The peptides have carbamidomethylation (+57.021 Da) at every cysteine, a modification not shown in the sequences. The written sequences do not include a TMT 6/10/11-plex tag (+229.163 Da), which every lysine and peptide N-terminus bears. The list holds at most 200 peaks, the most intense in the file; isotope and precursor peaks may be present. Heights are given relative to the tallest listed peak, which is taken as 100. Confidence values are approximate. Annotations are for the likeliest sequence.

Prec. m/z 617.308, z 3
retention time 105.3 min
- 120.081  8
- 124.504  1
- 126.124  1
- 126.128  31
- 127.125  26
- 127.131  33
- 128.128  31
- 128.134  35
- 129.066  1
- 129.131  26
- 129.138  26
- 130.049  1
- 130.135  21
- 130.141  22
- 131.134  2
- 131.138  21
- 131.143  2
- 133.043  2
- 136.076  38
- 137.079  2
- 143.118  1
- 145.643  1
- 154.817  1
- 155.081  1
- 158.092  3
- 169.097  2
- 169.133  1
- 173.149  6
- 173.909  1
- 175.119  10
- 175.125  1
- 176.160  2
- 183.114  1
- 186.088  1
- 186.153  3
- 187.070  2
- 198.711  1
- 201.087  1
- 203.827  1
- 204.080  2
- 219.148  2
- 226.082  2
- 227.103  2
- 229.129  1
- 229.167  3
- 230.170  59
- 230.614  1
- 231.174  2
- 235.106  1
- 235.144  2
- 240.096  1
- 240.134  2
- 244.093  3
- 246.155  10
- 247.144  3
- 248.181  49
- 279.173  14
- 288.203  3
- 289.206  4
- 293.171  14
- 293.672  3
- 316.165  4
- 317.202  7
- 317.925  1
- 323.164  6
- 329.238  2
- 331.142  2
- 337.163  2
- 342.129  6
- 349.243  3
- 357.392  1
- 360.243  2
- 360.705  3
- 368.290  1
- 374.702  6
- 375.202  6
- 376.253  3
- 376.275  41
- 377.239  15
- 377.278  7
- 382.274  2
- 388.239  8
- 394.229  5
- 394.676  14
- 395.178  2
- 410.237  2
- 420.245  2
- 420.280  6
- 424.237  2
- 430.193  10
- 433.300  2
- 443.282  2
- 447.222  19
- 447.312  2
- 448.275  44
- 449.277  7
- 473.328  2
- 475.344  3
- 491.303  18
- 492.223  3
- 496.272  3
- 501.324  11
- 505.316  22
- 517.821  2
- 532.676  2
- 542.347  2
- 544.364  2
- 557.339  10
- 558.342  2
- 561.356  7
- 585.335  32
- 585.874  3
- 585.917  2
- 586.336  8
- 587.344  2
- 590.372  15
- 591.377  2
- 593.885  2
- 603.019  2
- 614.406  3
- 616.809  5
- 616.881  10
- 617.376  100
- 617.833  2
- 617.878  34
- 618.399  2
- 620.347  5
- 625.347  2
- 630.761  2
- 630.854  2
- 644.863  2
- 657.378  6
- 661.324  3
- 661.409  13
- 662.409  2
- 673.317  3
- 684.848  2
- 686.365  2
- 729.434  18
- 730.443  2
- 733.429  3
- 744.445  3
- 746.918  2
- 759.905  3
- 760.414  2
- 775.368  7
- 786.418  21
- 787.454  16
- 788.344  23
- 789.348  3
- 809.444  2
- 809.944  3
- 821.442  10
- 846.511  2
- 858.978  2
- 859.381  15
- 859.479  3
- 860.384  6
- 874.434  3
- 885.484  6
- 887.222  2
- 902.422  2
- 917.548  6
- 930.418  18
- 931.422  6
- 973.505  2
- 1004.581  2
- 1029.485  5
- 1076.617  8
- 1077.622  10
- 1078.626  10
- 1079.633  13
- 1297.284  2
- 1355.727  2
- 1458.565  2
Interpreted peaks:
376.28,y1
491.30,y2
246.16,y2++
590.37,y3
661.41,y4
821.44,y5
496.27,y7++
447.22,b2
673.32,b4
788.34,b5
859.38,b6
930.42,b7
1029.49,b8
902.42,a7
331.14,int AVC
342.13,int PED
133.04,immonium C(cam)
230.17,cleaved tag
126.12,reporter ion
126.13,reporter ion
127.13,reporter ion
127.13,reporter ion
128.13,reporter ion
128.13,reporter ion
129.13,reporter ion
129.14,reporter ion
130.14,reporter ion
130.14,reporter ion
131.13,reporter ion
131.14,reporter ion
131.14,reporter ion
231.17,cleaved tag isotope
377.28,y1 isotope
591.38,y3 isotope
662.41,y4 isotope
789.35,b5 isotope
860.38,b6 isotope
931.42,b7 isotope
Potential peptides:
1) GCPEDAAVCAVDK - secure, 99%
PTMs: only the fixed ones; Elemental formula: C71[13C]8H130N18[15N]2O26S2; Monoisotopic mass: 1848.9116 Da; Explained intensity: 41%; From protein: Cation-independent mannose-6-phosphate receptor (IGF2R, P11717); Position in protein: 530-542; Organism: Homo sapiens; Neutral mass: 1848.902 Da; Stretches of unproven order: G1-C2, P3-E4
Probably mixed in: SALLDEK (2+), giving b2 388.24, b3 501.32, y2 505.32, b4 614.41, y3 620.35, b5 729.43, y4 733.43, y5 846.51, y6 917.55

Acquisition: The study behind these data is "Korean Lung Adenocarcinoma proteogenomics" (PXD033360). Taxon: Homo sapiens. Recorded for this sample: material: lung tissue; clinical group: never-smoker lung adenocarcinoma without EGFR or ALK alteration; extract: tryptic peptides, high-pH reversed-phase fraction, global proteome; fraction: 12. For digestion, trypsin was used. Instrument = Q Exactive; fragmentation = HCD.